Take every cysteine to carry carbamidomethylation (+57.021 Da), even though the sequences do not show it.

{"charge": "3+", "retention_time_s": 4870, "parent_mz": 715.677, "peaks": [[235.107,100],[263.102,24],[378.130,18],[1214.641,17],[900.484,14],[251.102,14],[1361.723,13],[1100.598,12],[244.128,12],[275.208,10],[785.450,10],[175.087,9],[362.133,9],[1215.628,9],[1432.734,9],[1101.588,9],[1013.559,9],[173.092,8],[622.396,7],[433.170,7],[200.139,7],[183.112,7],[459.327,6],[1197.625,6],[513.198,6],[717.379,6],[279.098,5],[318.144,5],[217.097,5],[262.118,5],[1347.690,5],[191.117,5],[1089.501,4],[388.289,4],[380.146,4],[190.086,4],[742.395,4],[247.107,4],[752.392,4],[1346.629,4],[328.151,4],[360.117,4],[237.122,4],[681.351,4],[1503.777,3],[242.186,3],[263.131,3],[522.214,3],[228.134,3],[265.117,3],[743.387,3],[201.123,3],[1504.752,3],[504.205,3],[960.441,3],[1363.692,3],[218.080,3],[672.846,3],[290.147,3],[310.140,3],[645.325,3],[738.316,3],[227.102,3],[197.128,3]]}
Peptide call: DFDYTAAFNSLDYYALKK
Confidence in the match: 99%
Runners-up: nothing close
Mods: none
Chemical formula: C101H141N21O31
Calculated mass: 2144.0102 Da
Share of listed intensity explained: 75%
Bond coverage: 14 of 17
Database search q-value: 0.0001
Source protein: Catalase-peroxidase (katG, A0A1L9UU10)
Observed mass: 2144.009 Da
Residues the ladder does not order: D1-F2, Y4-T5
Interpreted peaks: 235.107: a(2), 263.102: b(2), 378.130: b(3), 1214.641: y(10), 900.484: y(7), 251.102: DY-CO internal, 1361.723: y(11), 1100.598: y(9), 244.128: TAA internal, 275.208: y(2), 785.450: y(6), 362.133: DYT-H2O internal, 1432.734: y(12), 1013.559: y(8), 173.092: TA internal, 622.396: y(5), 183.112: SL-H2O internal, 459.327: y(4), 1197.625: y(10)-NH3, 513.198: DYYA internal, 279.098: DY internal, 262.118: FN internal, 388.289: y(3), 380.146: DYT internal, 247.107: YT-H2O internal, 752.392: y(13)^2, 360.117: b(3)-H2O, 237.122: YT-CO internal, 681.351: y(11)^2, 1503.777: y(13), 242.186: LK internal, 265.117: YT internal, 743.387: y(13)-H2O^2, 201.123: SL internal, 672.846: y(11)-NH3^2, 290.147: AAF internal

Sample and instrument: Organism of origin: Aspergillus brasiliensis CBS 101740. Sample conditions: strain: CBS 101740; material: conidia; treatment: untreated control; dose: 0 J/cm2. Enzyme: trypsin. Instrument for these spectra: Q Exactive HF.